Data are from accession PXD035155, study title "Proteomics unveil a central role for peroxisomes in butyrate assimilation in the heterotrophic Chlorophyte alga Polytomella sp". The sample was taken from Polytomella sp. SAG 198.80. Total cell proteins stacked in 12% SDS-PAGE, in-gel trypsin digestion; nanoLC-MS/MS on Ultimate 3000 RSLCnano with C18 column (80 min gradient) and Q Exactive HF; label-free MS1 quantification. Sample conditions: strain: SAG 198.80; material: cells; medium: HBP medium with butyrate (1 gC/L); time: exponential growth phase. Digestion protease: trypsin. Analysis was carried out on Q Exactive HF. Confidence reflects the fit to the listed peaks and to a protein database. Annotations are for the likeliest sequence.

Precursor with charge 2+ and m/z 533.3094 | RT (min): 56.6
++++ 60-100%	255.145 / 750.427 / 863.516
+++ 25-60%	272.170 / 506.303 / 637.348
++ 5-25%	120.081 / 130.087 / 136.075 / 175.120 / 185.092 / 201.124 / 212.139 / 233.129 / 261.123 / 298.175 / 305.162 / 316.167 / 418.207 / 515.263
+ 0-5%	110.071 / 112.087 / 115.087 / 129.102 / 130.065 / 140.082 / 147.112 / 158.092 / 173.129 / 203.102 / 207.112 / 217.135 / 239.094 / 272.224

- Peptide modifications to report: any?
  The answer is no.

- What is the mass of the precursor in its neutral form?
  With 1.00728 as the proton mass, (m/z − 1.00728) × 2 = 1064.604 Da.

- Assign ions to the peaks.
  m/z 750.427: y6
m/z 863.516: y7
m/z 637.348: y5
m/z 506.303: y4
m/z 175.120: y1
m/z 298.175: b3-18
m/z 120.081: imm F
m/z 305.162: y2-17
m/z 185.092: b2-18
m/z 316.167: int LMA
m/z 158.092: y1-17
m/z 203.102: b2
m/z 112.087: imm R-17

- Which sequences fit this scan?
  - TTLLMALFR (99%)

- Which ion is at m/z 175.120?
  The peak at m/z 175.120 belongs to y1, i.e. the last residue (R), charge 1+.